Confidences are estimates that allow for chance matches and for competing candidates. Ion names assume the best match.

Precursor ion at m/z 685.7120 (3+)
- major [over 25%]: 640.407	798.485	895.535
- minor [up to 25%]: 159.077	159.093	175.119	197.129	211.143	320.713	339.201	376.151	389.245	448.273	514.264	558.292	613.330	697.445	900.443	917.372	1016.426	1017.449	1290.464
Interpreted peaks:
175.12: y1+
640.41: y6+
320.71: y6++
697.45: y7+
798.49: y8+
895.54: y9+
448.27: y9++
514.26: b5+
613.33: b6+
900.44: b9+
159.08: internal GT
197.13: internal PV
Proposed sequence: (+57.02)-VGGKDVEGTLFPTGPVVVAR
Certainty: speculative, 25%
Lower-ranked matches: VGGK(+57.02)DVEGTLFPTGPVVVAR, speculative, 10%
The peaks do not settle the modification site.
Measured neutral mass: 2054.114 Da

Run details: This one is from Cupriavidus metallidurans CH34. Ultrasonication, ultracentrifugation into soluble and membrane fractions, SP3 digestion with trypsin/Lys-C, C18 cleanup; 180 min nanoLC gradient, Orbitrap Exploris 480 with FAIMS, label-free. Conditions of this sample: medium: Tris-buffered mineral salt medium with sodium gluconate. The protein sample was treated with trypsin for digestion. Instrument: Orbitrap Exploris 480; fragmentation: HCD.